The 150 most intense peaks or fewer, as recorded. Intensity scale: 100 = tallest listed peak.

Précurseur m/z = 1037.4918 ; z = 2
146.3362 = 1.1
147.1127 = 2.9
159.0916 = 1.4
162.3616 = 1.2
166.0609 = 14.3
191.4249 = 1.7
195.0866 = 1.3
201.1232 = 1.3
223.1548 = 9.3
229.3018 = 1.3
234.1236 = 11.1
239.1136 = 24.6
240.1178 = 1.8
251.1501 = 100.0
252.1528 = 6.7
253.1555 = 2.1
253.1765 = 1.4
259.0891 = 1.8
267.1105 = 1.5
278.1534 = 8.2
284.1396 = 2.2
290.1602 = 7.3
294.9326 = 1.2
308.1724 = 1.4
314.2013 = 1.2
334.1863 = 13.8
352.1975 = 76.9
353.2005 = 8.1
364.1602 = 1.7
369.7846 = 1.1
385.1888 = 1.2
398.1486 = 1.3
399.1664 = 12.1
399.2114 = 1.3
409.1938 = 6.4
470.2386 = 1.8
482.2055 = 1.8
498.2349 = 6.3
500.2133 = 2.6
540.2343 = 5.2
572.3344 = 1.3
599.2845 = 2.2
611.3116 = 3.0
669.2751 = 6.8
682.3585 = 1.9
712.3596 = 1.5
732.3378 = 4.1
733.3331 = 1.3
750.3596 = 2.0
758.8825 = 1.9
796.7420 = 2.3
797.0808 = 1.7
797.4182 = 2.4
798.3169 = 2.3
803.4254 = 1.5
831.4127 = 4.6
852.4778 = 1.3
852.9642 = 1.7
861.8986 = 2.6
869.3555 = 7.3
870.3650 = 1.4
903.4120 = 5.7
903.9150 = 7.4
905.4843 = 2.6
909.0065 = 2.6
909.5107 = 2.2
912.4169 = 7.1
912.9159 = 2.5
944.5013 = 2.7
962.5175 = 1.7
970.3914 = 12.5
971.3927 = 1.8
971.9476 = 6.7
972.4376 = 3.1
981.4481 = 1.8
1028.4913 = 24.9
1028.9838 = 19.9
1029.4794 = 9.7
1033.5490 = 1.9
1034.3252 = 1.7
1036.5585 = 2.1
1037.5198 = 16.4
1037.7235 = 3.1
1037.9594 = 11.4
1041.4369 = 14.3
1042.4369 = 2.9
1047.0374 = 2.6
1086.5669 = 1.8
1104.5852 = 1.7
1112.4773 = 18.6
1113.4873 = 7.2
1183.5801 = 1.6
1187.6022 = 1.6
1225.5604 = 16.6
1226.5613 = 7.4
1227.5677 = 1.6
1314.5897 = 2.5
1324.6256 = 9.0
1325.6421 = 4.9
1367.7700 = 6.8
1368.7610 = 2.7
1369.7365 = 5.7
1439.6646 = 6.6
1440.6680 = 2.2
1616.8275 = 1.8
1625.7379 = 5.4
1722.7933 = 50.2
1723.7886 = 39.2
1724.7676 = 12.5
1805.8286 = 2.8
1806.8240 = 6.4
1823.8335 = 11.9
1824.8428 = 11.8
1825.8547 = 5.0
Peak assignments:
y1+: 147.1127
y2+: 278.1534
y3+: 409.1938
y4+: 540.2343
y5+: 669.2751
y6+: 798.3169
y7+: 869.3555
y9+: 1041.4369
y10+: 1112.4773
y11+: 1225.5604
y12+: 1324.6256
y13+: 1439.6646
y14+: 1625.7379
y15+: 1722.7933
y15++: 861.8986
y16+: 1823.8335
y16++: 912.4169
b2+: 251.1501
b3+: 352.1975
b6+: 750.3596
b8+: 962.5175
b9+: 1033.5490
b10+: 1104.5852
y16-H2O+: 1805.8286
y16-NH3+: 1806.8240
y16-H2O++: 903.4120
y16-NH3++: 903.9150
y17-H2O++: 971.9476
b3-H2O+: 334.1863
b6-H2O+: 732.3378
b7-H2O+: 831.4127
b8-H2O+: 944.5013
b10-H2O+: 1086.5669
b14-H2O++: 758.8825
a2+: 223.1548
parent-H2O++: 1028.4913
int. HT: 239.1136
int. PW: 284.1396
int. TPW: 385.1888
int. PWD: 399.1664
int. PWDV: 498.2349
int. TPWD: 500.2133
int. PWDVLA: 682.3585
W immonium: 159.0916
int. HT M+1: 240.1178
b2+ M+1: 252.1528
b2+ M+2: 253.1555
b3+ M+1: 353.2005
y7+ M+1: 870.3650
y16++ M+1: 912.9159
y9+ M+1: 1042.4369
y10+ M+1: 1113.4873
y11+ M+1: 1226.5613
y11+ M+2: 1227.5677
y13+ M+1: 1440.6680
y15+ M+1: 1723.7886
y16+ M+1: 1824.8428
y16+ M+2: 1825.8547
Call: IHTPWDVLAATAEEMMMK 0.99
Formula: C91H144N22O27S3; Error: -2.1 ppm; Cleavages seen: 16 of 17; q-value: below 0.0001; Protein: Anoctamin (NEMVEDRAFT_v1g30680, A7RKU9); Position in protein: 54-71; Protein's organism: Nematostella vectensis; Precursor neutral mass: 2072.969 Da; Residues whose order the peaks leave open: I1-H2

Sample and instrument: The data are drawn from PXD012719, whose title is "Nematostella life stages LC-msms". The sample was obtained from Nematostella vectensis. The peptides result from digestion with trypsin. Instrument and fragmentation method: Q Exactive, HCD.